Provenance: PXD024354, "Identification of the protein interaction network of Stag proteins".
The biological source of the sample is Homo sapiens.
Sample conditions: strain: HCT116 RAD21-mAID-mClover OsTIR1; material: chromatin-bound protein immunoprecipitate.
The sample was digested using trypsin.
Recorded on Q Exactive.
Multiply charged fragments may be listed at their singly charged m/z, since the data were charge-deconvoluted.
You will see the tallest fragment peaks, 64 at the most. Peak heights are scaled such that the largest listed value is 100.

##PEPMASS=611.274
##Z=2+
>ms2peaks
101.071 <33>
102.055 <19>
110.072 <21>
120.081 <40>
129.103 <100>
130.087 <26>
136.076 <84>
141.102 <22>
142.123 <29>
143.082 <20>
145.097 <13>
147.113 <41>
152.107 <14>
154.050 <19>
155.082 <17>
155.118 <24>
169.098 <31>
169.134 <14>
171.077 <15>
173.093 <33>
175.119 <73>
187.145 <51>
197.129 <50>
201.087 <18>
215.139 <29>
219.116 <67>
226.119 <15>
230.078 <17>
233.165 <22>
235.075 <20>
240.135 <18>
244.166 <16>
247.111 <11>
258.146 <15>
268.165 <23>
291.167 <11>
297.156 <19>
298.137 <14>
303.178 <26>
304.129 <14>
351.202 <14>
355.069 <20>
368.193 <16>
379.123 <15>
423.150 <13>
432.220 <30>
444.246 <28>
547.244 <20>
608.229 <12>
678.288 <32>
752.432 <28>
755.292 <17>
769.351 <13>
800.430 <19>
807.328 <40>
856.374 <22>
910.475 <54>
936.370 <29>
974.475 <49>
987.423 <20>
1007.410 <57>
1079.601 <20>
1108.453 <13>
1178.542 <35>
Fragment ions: 175.12 is y1+ +R, 303.18 is y2+ +Q, 432.22 is y3+ +E, 547.24 is y4+ +D, 678.29 is y5+ +M, 807.33 is y6+ +E, 936.37 is y7+ +E, 1007.41 is y8+ +A, 1108.45 is y9+ +T, 215.14 is b2+ +LT, 197.13 is b2-H2O+, 268.17 is b3-H2O+, 187.15 is a2+, 101.07 is Imm-Q, 102.06 is Imm-E
Possible identities:
  LTAEEMDEQR [99%]
PTMs: none; Calculated mass: 1220.5343 Da; Explained intensity: 30%; Observed mass: 1220.533 Da